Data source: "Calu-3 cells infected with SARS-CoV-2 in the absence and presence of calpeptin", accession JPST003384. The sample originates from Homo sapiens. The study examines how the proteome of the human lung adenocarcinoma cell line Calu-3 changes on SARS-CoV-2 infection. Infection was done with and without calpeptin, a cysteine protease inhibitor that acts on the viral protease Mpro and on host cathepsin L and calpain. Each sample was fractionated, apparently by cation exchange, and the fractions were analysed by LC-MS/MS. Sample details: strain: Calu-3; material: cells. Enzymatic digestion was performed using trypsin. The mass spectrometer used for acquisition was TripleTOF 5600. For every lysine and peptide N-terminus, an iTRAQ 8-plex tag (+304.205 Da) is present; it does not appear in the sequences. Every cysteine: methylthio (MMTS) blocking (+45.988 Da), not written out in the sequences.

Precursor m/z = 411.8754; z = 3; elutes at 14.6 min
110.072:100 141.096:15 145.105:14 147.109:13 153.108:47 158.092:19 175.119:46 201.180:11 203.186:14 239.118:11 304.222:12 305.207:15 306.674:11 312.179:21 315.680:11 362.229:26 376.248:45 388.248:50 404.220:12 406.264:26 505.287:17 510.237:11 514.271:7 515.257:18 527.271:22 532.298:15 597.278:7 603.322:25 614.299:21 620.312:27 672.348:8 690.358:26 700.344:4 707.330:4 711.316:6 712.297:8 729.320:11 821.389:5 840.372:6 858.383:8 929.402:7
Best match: AEDSNTHR (prob. 99%)
PTMs: only the fixed ones | Explained intensity: 48% | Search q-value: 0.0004 | Organism: Homo sapiens | Residues whose order the peaks leave open: none
Interpreted peaks:
110.072 100 immonium H
141.096 15 ?
145.105 14 ?
147.109 13 ?
153.108 47 ?
158.092 19 y1-NH3
175.119 46 y1
201.180 11 ?
203.186 14 ?
239.118 11 ?
304.222 12 ?
305.207 15 ?
306.674 11 ?
312.179 21 y2
315.680 11 ?
362.229 26 ?
376.248 45 b1
388.248 50 ?
404.220 12 ?
406.264 26 ?
505.287 17 b2
510.237 11 y4-NH3
514.271 7 ?
515.257 18 ?
527.271 22 y4
532.298 15 ?
597.278 7 y5-NH3
603.322 25 ?
614.299 21 y5
620.312 27 b3
672.348 8 ?
690.358 26 ?
700.344 4 ?
707.330 4 ?
711.316 6 y6-H2O
712.297 8 y6-NH3
729.320 11 y6
821.389 5 b5
840.372 6 y7-H2O
858.383 8 y7
929.402 7 ?